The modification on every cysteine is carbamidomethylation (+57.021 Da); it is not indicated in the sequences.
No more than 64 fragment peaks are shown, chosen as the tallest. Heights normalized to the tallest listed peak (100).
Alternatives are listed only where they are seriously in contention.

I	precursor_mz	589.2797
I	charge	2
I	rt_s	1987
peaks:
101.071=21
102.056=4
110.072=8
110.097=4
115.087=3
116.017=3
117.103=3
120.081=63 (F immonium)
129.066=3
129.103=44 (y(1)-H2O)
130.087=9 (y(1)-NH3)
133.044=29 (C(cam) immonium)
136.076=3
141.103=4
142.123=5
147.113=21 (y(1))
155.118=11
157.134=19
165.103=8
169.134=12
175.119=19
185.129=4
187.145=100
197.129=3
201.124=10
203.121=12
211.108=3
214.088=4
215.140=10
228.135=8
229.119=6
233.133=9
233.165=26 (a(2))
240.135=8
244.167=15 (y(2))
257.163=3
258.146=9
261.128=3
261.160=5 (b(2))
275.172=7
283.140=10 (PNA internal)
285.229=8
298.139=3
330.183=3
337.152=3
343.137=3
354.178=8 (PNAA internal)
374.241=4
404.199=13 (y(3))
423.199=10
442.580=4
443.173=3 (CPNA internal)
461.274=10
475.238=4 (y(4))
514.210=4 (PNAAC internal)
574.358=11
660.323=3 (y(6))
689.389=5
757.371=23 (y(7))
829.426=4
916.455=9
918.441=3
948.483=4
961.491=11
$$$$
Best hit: LFCPNAACPK, 99%
Modifications: only the fixed ones | Precursor mass error: +2.4 ppm | Matched intensity: 40% | Bonds covered: 7 of 9 | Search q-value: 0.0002 | From protein: DNA ligase (ligA, A0A0B7GSA1) | Measured neutral mass: 1176.545 Da

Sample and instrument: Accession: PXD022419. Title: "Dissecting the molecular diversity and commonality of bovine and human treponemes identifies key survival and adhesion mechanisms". Experimental condition: material: cell pellet. Enzymatic digestion was performed using trypsin. Spectra were acquired on Q Exactive.